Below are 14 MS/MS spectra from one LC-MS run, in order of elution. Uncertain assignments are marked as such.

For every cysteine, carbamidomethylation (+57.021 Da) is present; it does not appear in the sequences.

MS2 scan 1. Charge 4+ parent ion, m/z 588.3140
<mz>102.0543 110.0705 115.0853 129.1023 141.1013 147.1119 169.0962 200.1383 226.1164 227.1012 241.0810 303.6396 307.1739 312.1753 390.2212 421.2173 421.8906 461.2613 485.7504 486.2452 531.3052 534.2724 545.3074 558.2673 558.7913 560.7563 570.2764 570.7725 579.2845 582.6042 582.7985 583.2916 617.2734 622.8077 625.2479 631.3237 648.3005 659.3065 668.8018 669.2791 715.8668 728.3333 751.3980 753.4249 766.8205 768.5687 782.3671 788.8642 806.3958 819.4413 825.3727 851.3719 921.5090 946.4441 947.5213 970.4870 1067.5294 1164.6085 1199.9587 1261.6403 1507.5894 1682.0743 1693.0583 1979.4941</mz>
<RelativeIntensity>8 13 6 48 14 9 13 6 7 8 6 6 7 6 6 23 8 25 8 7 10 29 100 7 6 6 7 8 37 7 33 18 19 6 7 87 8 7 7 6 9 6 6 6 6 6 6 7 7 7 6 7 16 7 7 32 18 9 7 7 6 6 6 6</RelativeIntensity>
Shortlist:
1. AAKGAKPEPAPAPPPPGAKPEEDK | strong
Assignments:
y1 147.1119
y5 617.2734
y9 970.4870
y9^2 485.7504
y10 1067.5294
y10^2 534.2724
y11 1164.6085
y11^2 582.7985
y12 1261.6403
y12^2 631.3237
y12^3 421.2173
b8 753.4249
b10 921.5090
b10^2 461.2613
b12^2 545.3074
y1-H2O 129.1023
y6-NH3 728.3333
y12-NH3^2 622.8077
a2 115.0853
int PA-CO 141.1013
int PA 169.0962
int AK 200.1383
int PGA 226.1164
int PE 227.1012
imm E 102.0543

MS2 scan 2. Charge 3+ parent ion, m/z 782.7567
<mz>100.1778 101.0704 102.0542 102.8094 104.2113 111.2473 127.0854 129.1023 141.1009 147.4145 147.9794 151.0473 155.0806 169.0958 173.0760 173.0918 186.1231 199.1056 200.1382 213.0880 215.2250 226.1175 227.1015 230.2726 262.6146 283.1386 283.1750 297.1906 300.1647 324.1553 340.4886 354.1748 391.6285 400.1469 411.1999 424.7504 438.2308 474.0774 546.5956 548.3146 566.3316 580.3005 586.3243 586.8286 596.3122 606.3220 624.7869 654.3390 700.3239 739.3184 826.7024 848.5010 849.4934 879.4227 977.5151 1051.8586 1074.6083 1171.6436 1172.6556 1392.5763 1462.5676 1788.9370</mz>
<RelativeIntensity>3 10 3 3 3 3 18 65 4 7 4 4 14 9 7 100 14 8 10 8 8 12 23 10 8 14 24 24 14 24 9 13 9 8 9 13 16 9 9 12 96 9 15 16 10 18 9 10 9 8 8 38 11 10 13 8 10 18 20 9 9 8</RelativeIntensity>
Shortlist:
1. GPQQGKGPEPAKPPEPGKPPGPAK | strong
Assignments:
y6 566.3316
y9 848.5010
y9^2 424.7504
y12 1171.6436
y12^2 586.3243
b2 155.0806
b3 283.1386
b4 411.1999
b6 596.3122
b9 879.4227
y1-H2O 129.1023
y2-H2O 200.1382
y3-H2O 297.1906
a2 127.0854
int GPA 226.1175
int KGP 283.1750
int PEP 324.1553
int PQQ 354.1748
int PPEPGK 606.3220
imm Q 101.0704
imm E 102.0542
y12^2 isotope 586.8286
y12 isotope 1172.6556

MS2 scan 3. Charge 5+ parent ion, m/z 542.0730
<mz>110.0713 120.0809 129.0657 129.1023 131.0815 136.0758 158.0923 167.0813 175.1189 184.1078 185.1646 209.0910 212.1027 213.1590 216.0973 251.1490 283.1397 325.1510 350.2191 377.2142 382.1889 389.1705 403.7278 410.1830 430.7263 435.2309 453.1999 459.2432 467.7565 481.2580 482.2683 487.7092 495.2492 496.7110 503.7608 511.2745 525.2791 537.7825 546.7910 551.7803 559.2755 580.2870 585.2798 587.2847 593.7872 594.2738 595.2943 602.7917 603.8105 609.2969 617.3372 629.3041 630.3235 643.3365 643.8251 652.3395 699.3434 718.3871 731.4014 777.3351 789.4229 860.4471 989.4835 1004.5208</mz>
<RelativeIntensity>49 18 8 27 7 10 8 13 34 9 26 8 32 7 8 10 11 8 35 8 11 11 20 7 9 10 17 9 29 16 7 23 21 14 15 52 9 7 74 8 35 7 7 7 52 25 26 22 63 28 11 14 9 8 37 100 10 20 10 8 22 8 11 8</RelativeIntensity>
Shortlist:
1. VLHMIHEEQSAQPNASQATTRTTR | very strong
Assignments:
y1 175.1189
y3 377.2142
y7^2 403.7278
y8^2 467.7565
y9^2 511.2745
y10^2 546.7910
y11^2 603.8105
y12^2 652.3395
y12^3 435.2309
b2 213.1590
b3 350.2191
b4 481.2580
b6 731.4014
b7 860.4471
b7^2 430.7263
b8 989.4835
b8^2 495.2492
b9^2 559.2755
b10^2 602.7917
y1-NH3 158.0923
y5-NH3 617.3372
y6-NH3 718.3871
y7-NH3 789.4229
y8-NH3^2 459.2432
y9-NH3 1004.5208
y10-H2O^2 537.7825
y11-NH3^2 595.2943
y12-H2O^2 643.3365
y12-NH3^2 643.8251
b10-H2O^2 593.7872
b10-NH3^2 594.2738
b11-H2O^2 629.3041
a2 185.1646
int PN-CO 184.1078
int PN 212.1027
int QS 216.0973
int LH 251.1490
int PNA 283.1397
int LHM 382.1889
imm H 110.0713

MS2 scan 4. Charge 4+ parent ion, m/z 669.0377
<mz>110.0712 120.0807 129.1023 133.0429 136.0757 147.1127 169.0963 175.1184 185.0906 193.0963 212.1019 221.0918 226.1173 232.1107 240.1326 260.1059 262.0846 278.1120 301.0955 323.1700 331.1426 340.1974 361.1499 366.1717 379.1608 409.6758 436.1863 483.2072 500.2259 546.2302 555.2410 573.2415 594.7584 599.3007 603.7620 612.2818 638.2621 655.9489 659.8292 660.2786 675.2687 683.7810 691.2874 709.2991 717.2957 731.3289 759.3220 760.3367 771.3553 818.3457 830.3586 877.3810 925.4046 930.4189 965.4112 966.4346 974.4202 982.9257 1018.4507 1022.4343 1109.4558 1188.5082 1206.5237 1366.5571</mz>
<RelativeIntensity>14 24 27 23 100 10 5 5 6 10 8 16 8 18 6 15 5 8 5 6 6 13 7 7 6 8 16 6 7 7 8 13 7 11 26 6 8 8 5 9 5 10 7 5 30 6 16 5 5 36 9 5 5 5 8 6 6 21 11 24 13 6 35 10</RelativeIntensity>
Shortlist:
1. YGGTCVAPNKCVCPSGFTGSHCEK | very strong
Assignments:
y1 147.1127
y3 436.1863
y4 573.2415
y5 660.2786
y6 717.2957
y7 818.3457
y7^2 409.6758
y8 965.4112
y8^2 483.2072
y9 1022.4343
y10 1109.4558
y10^2 555.2410
y11 1206.5237
y11^2 603.7620
y12 1366.5571
y12^2 683.7810
y15^2 877.3810
y17^2 982.9257
y18^2 1018.4507
b2 221.0918
b3 278.1120
b4 379.1608
b6 638.2621
b7 709.2991
y1-H2O 129.1023
y10-H2O^2 546.2302
y11-H2O 1188.5082
y11-H2O^2 594.7584
y12-NH3^2 675.2687
y16-H2O^2 925.4046
y17-NH3^2 974.4202
b3-H2O 260.1059
b4-H2O 361.1499
b7-H2O 691.2874
a2 193.0963
int AP 169.0963
int PS 185.0906
int PN 212.1019
int TC 262.0846
int CVA 331.1426
int PNK 340.1974
int PNKC 500.2259
int PNKCV 599.3007
int PNKCVC 759.3220
imm H 110.0712
imm F 120.0807
imm C(cam) 133.0429
imm Y 136.0757

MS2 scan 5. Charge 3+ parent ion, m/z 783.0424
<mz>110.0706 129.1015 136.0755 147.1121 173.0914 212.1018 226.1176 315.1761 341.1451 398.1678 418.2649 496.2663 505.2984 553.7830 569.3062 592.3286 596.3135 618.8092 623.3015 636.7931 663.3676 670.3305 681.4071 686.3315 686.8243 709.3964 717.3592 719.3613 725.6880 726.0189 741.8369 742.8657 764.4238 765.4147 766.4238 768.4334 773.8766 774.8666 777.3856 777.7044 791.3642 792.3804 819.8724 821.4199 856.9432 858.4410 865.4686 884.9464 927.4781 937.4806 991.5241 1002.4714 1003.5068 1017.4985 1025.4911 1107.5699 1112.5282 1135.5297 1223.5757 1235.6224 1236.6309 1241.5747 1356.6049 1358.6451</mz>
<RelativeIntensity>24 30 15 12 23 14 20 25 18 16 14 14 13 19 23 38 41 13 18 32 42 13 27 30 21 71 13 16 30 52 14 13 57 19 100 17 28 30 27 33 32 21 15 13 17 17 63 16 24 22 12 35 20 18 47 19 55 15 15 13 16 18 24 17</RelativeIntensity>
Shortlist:
1. GRTPPSLGPQDESCTTASSSLAK | very strong
Assignments:
y1 147.1121
y4 418.2649
y5 505.2984
y6 592.3286
y7 663.3676
y8 764.4238
y9 865.4686
y10 1025.4911
y11 1112.5282
y12 1241.5747
y13 1356.6049
y15^2 791.3642
y16^2 819.8724
b3 315.1761
b6 596.3135
b7 709.3964
b8 766.4238
b10 991.5241
b10^2 496.2663
b11^2 553.7830
b12 1235.6224
b14^2 741.8369
y1-H2O 129.1015
y12-H2O 1223.5757
a7 681.4071
int TA 173.0914
int PQ 226.1176
int PQD 341.1451
int GPQD 398.1678
b12 isotope 1236.6309

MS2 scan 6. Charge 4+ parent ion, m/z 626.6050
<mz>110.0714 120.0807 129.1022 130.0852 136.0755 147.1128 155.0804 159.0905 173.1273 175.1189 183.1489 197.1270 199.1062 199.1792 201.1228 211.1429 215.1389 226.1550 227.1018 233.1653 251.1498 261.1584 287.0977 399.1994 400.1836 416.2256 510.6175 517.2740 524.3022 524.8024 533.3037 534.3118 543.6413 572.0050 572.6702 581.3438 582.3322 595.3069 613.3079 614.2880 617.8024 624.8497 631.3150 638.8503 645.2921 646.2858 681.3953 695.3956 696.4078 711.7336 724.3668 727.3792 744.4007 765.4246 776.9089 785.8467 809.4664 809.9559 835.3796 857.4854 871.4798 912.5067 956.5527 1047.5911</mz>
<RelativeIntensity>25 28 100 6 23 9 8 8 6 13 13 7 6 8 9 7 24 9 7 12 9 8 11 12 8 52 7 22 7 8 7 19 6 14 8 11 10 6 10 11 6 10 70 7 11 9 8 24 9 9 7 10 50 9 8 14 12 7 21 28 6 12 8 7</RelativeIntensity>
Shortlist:
1. EIKPGSRPTVPKGAEVLLNTPGSR | strong
Assignments:
y1 175.1189
y4 416.2256
y5 517.2740
y6 631.3150
y7 744.4007
y8 857.4854
y9 956.5527
y21^3 711.7336
b10^2 533.3037
y4-NH3 399.1994
y6-H2O 613.3079
y6-NH3 614.2880
y7-NH3 727.3792
b6-NH3 595.3069
b10-H2O 1047.5911
b10-H2O^2 524.3022
b15-H2O^2 765.4246
a2 215.1389
b10-H2O^2 isotope 524.8024

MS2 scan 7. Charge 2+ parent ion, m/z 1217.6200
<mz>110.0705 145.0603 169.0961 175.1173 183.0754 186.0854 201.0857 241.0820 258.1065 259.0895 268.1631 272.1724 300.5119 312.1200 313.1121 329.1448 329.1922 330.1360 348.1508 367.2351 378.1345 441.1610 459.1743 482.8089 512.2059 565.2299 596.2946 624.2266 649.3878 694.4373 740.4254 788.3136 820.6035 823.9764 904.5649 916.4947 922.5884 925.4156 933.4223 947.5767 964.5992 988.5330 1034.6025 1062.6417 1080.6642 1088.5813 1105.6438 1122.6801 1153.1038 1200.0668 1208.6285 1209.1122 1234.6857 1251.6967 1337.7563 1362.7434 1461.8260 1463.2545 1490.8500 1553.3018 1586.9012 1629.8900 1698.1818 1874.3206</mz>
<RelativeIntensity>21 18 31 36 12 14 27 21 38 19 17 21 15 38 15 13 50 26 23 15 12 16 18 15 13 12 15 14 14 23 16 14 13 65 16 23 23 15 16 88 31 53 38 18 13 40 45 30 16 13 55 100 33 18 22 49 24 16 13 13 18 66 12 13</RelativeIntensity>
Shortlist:
1. EEAEGSGQPAVQEASPGVLLRGPR | very strong
Assignments:
y1 175.1173
y2 272.1724
y3 329.1922
y9 964.5992
y11 1122.6801
y12 1251.6967
y16^2 823.9764
y18^2 916.4947
y20^2 988.5330
y22^2 1088.5813
y23^2 1153.1038
b2 259.0895
b3 330.1360
b4 459.1743
b8 788.3136
y6-NH3 694.4373
y9-NH3 947.5767
y10-NH3 1034.6025
y11-NH3 1105.6438
y12-NH3 1234.6857
y13-NH3 1362.7434
y14-NH3 1461.8260
y16-NH3 1629.8900
b2-H2O 241.0820
b3-H2O 312.1200
b4-H2O 441.1610
parent-H2O^2 1208.6285
parent-NH3^2 1209.1122
int GS 145.0603
int PA 169.0961
int EA-H2O 183.0754
int EA 201.0857
int QEA 329.1448
int PGVL 367.2351

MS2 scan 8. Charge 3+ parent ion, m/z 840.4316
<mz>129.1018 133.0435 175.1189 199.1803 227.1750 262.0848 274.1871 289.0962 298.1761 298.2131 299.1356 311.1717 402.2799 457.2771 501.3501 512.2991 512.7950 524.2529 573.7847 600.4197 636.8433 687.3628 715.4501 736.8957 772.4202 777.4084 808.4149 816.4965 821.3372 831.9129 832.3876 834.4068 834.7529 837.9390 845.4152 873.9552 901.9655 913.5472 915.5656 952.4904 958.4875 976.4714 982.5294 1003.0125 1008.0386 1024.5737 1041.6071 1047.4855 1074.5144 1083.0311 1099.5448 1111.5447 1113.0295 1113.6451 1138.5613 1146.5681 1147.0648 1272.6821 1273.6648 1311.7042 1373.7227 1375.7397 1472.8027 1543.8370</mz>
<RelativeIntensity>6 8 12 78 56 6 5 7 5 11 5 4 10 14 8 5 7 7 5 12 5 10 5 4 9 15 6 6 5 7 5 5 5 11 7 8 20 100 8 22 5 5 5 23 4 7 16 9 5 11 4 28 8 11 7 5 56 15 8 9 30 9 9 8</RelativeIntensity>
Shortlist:
1. ILAGCTTGAMAVTCAQPTDVVKVR | very strong
Assignments:
y1 175.1189
y2 274.1871
y3 402.2799
y4 501.3501
y5 600.4197
y6 715.4501
y7 816.4965
y8 913.5472
y8^2 457.2771
y9 1041.6071
y11 1272.6821
y11^2 636.8433
y12 1373.7227
y12^2 687.3628
y13 1472.8027
y13^2 736.8957
y14 1543.8370
y14^2 772.4202
y15^2 837.9390
y17^2 901.9655
y18^2 952.4904
y19^2 1003.0125
y20^2 1083.0311
y21^2 1111.5447
y22^2 1147.0648
b2 227.1750
b3 298.2131
b9 845.4152
b10 976.4714
b11 1047.4855
b12 1146.5681
y9-NH3 1024.5737
y9-H2O^2 512.2991
y9-NH3^2 512.7950
y20-NH3^2 1074.5144
y22-NH3^2 1138.5613
a2 199.1803
parent-NH3^3 834.7529
int CT 262.0848
int AGC 289.0962
imm C(cam) 133.0435

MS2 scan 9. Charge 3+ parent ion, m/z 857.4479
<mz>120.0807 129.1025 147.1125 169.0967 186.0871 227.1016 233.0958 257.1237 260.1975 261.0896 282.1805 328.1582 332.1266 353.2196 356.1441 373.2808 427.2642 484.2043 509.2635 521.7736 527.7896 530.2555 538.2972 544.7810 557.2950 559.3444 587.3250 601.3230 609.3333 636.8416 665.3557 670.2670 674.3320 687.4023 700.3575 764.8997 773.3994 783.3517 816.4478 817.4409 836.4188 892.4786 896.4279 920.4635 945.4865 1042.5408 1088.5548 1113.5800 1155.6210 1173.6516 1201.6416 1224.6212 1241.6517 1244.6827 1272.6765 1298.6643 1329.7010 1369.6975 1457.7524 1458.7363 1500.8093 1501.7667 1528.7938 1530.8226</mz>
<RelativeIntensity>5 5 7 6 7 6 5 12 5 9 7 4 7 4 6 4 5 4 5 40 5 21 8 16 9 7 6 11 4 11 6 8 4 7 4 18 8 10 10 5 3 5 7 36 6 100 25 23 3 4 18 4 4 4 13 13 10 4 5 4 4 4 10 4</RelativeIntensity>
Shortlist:
1. MEAVSRVFPALAGQAPEEQGEIIK | very strong
Assignments:
y1 147.1125
y2 260.1975
y3 373.2808
y5 559.3444
y6 687.4023
y7 816.4478
y8 945.4865
y9 1042.5408
y9^2 521.7736
y10 1113.5800
y10^2 557.2950
y11 1241.6517
y12 1298.6643
y13 1369.6975
y22^2 1155.6210
b2 261.0896
b3 332.1266
b6 674.3320
b7 773.3994
b8 920.4635
b9^2 509.2635
b10 1088.5548
b10^2 544.7810
b11 1201.6416
b11^2 601.3230
b12 1272.6765
b12^2 636.8416
b13 1329.7010
b13^2 665.3557
b14 1457.7524
b15 1528.7938
b15^2 764.8997
y1-H2O 129.1025
y11-NH3 1224.6212
a2 233.0958
a11 1173.6516
a12 1244.6827
int PA 169.0967
int GQ 186.0871
int PE 227.1016
int AGQ 257.1237
int PAL 282.1805
int PALA 353.2196
int PEE 356.1441
int PEEQ 484.2043
int PALAGQ 538.2972
int PEEQGE 670.2670
imm F 120.0807

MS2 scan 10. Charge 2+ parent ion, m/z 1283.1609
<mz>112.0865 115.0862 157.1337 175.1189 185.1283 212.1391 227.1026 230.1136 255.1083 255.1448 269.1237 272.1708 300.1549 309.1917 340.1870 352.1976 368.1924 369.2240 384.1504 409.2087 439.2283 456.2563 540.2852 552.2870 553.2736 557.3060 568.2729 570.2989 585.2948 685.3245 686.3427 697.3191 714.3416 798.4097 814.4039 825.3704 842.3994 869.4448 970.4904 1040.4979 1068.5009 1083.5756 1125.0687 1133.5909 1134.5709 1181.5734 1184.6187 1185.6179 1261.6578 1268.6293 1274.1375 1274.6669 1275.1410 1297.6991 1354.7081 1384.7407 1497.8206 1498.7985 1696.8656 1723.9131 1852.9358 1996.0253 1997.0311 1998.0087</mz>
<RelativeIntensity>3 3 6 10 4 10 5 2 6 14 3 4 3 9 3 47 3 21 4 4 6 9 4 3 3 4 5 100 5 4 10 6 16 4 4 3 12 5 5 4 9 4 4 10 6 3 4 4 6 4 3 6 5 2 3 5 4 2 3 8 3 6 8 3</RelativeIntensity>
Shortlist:
1. ALDREEQPELSLTLTALDGGSPPR | very strong
Assignments:
y1 175.1189
y2 272.1708
y3 369.2240
y6 570.2989
y7 685.3245
y8 798.4097
y9 869.4448
y10 970.4904
y11 1083.5756
y12 1184.6187
y13 1297.6991
y14 1384.7407
y15 1497.8206
y17 1723.9131
y21^2 1133.5909
b2 185.1283
b3 300.1549
b4 456.2563
b5 585.2948
b6 714.3416
b7 842.3994
b9 1068.5009
b10 1181.5734
b15 1696.8656
b18 1996.0253
y2-NH3 255.1448
y3-NH3 352.1976
y6-H2O 552.2870
y6-NH3 553.2736
y21-NH3^2 1125.0687
b4-NH3 439.2283
b5-NH3 568.2729
b6-NH3 697.3191
b7-NH3 825.3704
a2 157.1337
a5 557.3060
a6 686.3427
a7 814.4039
a9 1040.4979
int PE 227.1026
int PEL 340.1870
imm R-NH3 112.0865
y12 isotope 1185.6179
b18 isotope 1997.0311

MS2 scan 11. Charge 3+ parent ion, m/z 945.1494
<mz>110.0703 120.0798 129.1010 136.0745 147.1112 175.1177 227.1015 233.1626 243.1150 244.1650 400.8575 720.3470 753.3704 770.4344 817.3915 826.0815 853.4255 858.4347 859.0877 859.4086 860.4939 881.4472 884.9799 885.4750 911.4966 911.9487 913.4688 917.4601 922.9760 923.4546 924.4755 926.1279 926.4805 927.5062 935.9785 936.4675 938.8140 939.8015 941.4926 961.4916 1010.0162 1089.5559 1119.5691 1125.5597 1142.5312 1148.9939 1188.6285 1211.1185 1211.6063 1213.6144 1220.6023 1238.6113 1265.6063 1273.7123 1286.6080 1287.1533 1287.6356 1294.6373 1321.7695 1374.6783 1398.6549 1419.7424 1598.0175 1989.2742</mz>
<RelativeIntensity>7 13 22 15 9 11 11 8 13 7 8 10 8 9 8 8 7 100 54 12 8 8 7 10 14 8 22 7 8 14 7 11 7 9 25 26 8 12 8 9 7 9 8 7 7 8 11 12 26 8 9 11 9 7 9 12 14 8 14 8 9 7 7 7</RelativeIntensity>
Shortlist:
1. FLPPVEGCLPYCPKNMILDEVTLK | weak
Assignments:
y1 147.1112
y21^2 1238.6113
y21^3 826.0815
y22^2 1287.1533
y22^3 858.4347
b22^2 1287.6356
y1-H2O 129.1010
y14-H2O^2 853.4255
a2 233.1626
imm F 120.0798
imm Y 136.0745

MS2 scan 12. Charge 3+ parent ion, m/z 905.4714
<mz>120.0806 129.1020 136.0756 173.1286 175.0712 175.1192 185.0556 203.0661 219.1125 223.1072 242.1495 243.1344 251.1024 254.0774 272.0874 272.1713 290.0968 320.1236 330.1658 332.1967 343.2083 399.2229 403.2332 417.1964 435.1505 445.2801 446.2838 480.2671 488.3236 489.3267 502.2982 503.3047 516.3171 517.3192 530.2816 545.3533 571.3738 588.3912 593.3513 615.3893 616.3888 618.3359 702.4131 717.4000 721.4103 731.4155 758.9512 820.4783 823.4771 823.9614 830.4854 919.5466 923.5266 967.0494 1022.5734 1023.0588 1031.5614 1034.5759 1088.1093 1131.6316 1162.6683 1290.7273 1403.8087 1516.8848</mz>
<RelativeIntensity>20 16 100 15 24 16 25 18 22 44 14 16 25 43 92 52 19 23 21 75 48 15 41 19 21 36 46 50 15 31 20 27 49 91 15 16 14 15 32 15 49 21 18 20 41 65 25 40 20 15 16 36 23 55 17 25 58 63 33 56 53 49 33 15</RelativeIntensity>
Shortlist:
1. DSSYSLESSLELLQKDVVQLHAPR | very strong
Assignments:
y1 175.1192
y2 272.1713
y3 343.2083
y4 480.2671
y5 593.3513
y6 721.4103
y7 820.4783
y8 919.5466
y9 1034.5759
y10 1162.6683
y11 1290.7273
y12 1403.8087
y12^2 702.4131
y13 1516.8848
y13^2 758.9512
y14^2 823.4771
y16^2 923.5266
y17^2 967.0494
y18^2 1031.5614
y19^2 1088.1093
y20^2 1131.6316
b2 203.0661
b3 290.0968
y18-NH3^2 1023.0588
b2-H2O 185.0556
b3-H2O 272.0874
b4-H2O 435.1505
a2 175.0712
int SY-CO 223.1072
int LQ 242.1495
int LE 243.1344
int SY 251.1024
int SLE 330.1658
int SLES 417.1964
imm Y 136.0756

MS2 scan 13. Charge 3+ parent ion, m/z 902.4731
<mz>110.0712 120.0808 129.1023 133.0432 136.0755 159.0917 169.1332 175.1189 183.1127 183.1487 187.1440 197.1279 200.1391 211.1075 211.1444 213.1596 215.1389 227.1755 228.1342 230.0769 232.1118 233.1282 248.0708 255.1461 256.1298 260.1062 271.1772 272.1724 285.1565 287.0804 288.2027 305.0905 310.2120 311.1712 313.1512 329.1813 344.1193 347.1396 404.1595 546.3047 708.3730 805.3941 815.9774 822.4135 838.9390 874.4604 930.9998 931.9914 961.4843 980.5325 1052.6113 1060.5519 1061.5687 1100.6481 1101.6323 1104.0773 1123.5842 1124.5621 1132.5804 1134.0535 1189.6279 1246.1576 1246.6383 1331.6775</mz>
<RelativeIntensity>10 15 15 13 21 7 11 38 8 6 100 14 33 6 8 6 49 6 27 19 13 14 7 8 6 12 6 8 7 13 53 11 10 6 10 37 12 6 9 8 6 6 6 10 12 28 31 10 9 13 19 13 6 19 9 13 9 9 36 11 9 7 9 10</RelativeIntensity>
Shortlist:
1. TLNLGSCVIATNLQEIRNGFSEIR | very strong
Assignments:
y1 175.1189
y2 288.2027
y6 708.3730
y7 822.4135
y9^2 546.3047
y14^2 838.9390
y15^2 874.4604
y16^2 930.9998
y17^2 980.5325
y18^2 1060.5519
y19^2 1104.0773
y20^2 1132.5804
y22^2 1246.1576
b2 215.1389
b3 329.1813
y2-NH3 271.1772
y7-NH3 805.3941
y8-NH3 961.4843
y11-NH3 1331.6775
y20-H2O^2 1123.5842
b2-H2O 197.1279
b3-H2O 311.1712
a2 187.1440
int LN-CO 200.1391
int VI 213.1596
int LN 228.1342
int CV-CO 232.1118
int SC 248.0708
int CV 260.1062
int NLG 285.1565
int GSC-H2O 287.0804
int GSC 305.0905
int SCV 347.1396
int GSCV 404.1595
imm F 120.0808
imm C(cam) 133.0432

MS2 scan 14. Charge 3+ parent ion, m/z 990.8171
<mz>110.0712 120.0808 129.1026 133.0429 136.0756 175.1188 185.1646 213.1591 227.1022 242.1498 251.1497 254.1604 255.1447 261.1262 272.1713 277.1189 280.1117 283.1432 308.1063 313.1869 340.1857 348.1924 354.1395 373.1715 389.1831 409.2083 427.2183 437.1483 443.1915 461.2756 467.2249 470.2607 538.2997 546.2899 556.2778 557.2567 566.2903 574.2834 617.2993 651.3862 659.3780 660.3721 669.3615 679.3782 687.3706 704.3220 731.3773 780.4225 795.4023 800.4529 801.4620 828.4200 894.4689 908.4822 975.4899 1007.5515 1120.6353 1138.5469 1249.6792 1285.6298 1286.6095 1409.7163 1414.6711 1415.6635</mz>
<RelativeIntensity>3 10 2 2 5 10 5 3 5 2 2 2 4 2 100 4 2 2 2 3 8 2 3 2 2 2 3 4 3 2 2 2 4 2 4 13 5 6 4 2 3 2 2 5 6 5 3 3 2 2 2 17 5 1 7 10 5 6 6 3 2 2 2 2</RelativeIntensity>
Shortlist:
1. VISEHLTNLLECFEFYFPSKEDPR | very strong
Assignments:
y1 175.1188
y2 272.1713
y6 731.3773
y7 828.4200
y8 975.4899
y9 1138.5469
y10 1285.6298
y11 1414.6711
b2 213.1591
b5 566.2903
b6 679.3782
b7 780.4225
b8 894.4689
b9 1007.5515
b10 1120.6353
b11 1249.6792
b12 1409.7163
y2-H2O 254.1604
y2-NH3 255.1447
a2 185.1646
a5 538.2997
a6 651.3862
int HL 251.1497
int FE 277.1189
int CF-CO 280.1117
int CF 308.1063
int PSK 313.1869
int SEH 354.1395
int KED 373.1715
int ECF 437.1483
int ISEH 467.2249
int NLLE 470.2607
int PSKED 557.2567
imm H 110.0712
imm F 120.0808
imm C(cam) 133.0429
imm Y 136.0756
y11 isotope 1415.6635

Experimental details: Sample conditions: run type: standard. Fragmented using HCD. The sample consists of synthetic peptides.